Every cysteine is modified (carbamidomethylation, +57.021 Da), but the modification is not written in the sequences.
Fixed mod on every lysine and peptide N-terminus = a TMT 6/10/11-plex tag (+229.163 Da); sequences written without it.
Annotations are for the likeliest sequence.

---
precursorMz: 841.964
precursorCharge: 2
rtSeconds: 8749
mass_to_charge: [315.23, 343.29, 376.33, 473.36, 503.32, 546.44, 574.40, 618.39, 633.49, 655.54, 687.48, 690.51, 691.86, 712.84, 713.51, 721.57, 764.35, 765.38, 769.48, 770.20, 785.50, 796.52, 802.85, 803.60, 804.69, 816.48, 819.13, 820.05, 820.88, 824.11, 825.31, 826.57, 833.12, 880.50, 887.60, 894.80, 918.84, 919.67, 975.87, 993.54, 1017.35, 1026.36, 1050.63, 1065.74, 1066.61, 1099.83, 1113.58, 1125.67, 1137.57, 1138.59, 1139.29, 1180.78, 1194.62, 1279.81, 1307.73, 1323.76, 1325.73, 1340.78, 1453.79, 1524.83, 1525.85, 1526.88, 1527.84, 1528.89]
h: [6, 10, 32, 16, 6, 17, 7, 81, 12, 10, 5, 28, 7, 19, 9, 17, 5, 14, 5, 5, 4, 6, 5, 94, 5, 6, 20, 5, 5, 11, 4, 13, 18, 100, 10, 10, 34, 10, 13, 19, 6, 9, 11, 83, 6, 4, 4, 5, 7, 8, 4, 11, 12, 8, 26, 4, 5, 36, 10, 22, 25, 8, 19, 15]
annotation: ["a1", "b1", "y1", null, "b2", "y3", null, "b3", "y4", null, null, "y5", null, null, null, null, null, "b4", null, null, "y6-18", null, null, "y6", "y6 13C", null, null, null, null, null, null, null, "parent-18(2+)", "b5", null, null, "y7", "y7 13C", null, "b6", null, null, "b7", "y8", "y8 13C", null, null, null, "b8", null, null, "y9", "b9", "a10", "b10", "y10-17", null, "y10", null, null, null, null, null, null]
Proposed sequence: ICDFDLGSGIK (confidence 0.99)
Modifications: only the fixed ones | Formula: C69[13C]8H125N15[15N]2O22S | Matched intensity: 66% | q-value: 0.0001 | Protein match: MAP kinase-interacting serine/threonine-protein kinase 2 (MKNK2, Q9HBH9) | Position in protein: 224-234 | Species: Homo sapiens | Order not shown by the fragments: none

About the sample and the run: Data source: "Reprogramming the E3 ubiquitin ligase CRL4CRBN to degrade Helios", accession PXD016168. Taxon: Homo sapiens. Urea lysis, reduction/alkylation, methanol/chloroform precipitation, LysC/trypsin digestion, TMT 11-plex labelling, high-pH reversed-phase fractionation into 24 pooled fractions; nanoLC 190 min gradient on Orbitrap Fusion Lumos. The sample: run type: fraction series; strain: Jurkat; material: cells; health: T-cell acute lymphoblastic leukemia cell line; time: 4 hours; tmt channels: vehicle (DMSO) x3, ALV1 1 µM, ALV2 1 µM; fraction: 17. Proteins were digested with trypsin. Instrument: Orbitrap Fusion Lumos, CID. Fragment masses are of low resolution, good to about 0.5 m/z.